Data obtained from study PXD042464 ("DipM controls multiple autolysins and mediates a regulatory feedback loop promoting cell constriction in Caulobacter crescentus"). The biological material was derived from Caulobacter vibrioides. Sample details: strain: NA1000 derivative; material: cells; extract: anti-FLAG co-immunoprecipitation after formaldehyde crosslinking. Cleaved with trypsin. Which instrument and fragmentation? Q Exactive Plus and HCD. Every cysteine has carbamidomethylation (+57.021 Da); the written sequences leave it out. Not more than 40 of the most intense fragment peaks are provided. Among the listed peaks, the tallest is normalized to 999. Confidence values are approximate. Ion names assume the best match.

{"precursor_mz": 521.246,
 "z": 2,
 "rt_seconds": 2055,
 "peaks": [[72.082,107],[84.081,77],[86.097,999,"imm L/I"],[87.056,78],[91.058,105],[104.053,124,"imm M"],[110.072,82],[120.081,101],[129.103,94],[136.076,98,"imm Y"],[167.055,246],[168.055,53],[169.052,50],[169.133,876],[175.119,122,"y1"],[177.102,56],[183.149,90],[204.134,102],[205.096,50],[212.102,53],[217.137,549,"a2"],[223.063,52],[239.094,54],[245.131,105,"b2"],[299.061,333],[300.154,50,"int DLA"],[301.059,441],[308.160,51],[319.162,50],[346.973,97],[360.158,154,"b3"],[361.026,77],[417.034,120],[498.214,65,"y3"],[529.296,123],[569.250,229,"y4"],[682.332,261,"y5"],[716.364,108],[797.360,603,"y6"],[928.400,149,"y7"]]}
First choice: LMDLACYR
Probability correct: 99%
Formula: C44H72N12O13S2
Monoisotopic mass: 1040.4783 Da
Share of listed intensity explained: 49%
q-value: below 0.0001
Protein: Small ribosomal subunit protein uS13 (rpsM, B8H4F6)
Location: 81-88
Protein's organism: Caulobacter vibrioides